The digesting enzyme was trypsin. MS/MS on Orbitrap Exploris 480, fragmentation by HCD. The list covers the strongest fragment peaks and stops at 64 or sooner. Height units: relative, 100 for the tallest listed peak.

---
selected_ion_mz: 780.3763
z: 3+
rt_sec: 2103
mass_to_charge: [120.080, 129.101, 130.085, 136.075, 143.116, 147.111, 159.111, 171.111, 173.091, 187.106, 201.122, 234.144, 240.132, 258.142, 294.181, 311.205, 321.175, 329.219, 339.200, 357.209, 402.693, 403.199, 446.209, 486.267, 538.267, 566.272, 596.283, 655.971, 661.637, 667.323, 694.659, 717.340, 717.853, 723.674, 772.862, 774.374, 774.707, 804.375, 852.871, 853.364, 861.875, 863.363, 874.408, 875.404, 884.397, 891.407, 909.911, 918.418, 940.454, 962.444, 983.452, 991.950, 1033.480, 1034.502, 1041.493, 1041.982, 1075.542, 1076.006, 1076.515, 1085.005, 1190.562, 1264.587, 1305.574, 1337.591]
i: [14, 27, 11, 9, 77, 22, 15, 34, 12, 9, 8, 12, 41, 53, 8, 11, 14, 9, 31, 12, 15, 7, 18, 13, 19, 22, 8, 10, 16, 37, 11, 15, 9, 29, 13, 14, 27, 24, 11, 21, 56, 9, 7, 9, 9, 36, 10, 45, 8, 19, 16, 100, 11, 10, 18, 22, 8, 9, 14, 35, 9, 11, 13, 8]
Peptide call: GLSVFLC[Carbamidomethyl]EKDDLASHTSSASSK
Estimated confidence: very strong
Modifications: carbamidomethylation on C7 | Monoisotopic mass: 2338.1111 Da | Error: -1.7 ppm | Matched intensity: 85% | Bonds covered: 17 of 21 | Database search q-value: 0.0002 | Observed mass: 2338.107 Da | Order not shown by the fragments: G1-L2, C7-E8, S17-A19
Annotated peaks: 991.950 = y18^2, 143.116 = a2, 861.875 = y16^2, 258.142 = b3, 918.418 = y17^2, 240.132 = b3-H2O, 667.323 = y7, 891.407 = y9, 1085.005 = y20^2, 171.111 = b2, 339.200 = b4-H2O, 723.674 = y20^3, 774.707 = p-NH3^3, 129.101 = y1-H2O, 804.375 = y8, 566.272 = y6, 147.111 = y1, 853.364 = y16-NH3^2, 538.267 = y11^2, 962.444 = y10, 1041.493 = y19^2, 446.209 = y9^2, 983.452 = y18-NH3^2, 402.693 = y8^2, 717.340 = y14^2, 159.111 = internal SV-CO, 120.080 = imm F, 321.175 = y3, 1076.515 = y20-H2O^2 isotope, 774.374 = p-H2O^3, 486.267 = b5-H2O, 772.862 = y15-H2O^2, 1305.574 = y13, 357.209 = b4, 234.144 = y2, 852.871 = y16-H2O^2, 130.085 = y1-NH3, 694.659 = y19^3, 1264.587 = b11, 909.911 = y17-NH3^2, 1190.562 = y12, 187.106 = internal SV, 1076.006 = y20-H2O^2, 1075.542 = y11, 201.122 = internal LS